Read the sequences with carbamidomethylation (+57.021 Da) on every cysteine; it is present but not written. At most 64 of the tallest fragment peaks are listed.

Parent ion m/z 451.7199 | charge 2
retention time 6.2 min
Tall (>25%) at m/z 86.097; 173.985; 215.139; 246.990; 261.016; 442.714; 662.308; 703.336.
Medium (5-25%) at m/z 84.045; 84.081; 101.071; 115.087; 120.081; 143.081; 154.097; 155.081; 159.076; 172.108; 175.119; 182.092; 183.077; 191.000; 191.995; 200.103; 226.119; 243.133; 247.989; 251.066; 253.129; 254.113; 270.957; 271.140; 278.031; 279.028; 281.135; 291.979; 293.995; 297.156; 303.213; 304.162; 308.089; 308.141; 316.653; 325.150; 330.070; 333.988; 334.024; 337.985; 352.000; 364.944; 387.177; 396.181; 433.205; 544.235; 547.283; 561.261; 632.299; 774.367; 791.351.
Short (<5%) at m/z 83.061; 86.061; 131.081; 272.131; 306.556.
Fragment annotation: 84.05 = imm. E-H2O | 101.07 = a1+ | 115.09 = internal AA-CO | 143.08 = internal AA | 172.11 = a2+ | 175.12 = y1+ | 182.09 = b2-H2O+ | 183.08 = b2-NH3+ | 200.10 = b2+ | 253.13 = b3-H2O+ | 254.11 = b3-NH3+ | 271.14 = b3+ | 272.13 = y4-H2O++ | 281.14 = y4++ | 304.16 = y2+ | 308.14 = y5-NH3++ | 316.65 = y5++ | 325.15 = b4-NH3+ | 433.21 = y3+ | 442.71 = precursor-H2O++ | 544.24 = y4-NH3+ | 561.26 = y4+ | 632.30 = y5+ | 703.34 = y6+ | 774.37 = y7+
What it could be: {"QAAAQEER": "99%"}
Mods: none
Precursor mass error: -0.1 ppm
Cleavages seen: 7 of 7
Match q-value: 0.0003
Source protein: Neurosecretory protein VGF (Vgf, Q0VGU4)
Location: 319-326
Neutral mass: 901.425 Da
Stretches of unproven order: none

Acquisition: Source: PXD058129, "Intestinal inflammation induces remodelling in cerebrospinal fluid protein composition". The specimen is from Mus musculus. Conditions of this sample: material: cerebrospinal fluid; extract: ENRICH-iST bead enrichment. The peptides come from proteins digested with trypsin. The instrument was Q Exactive.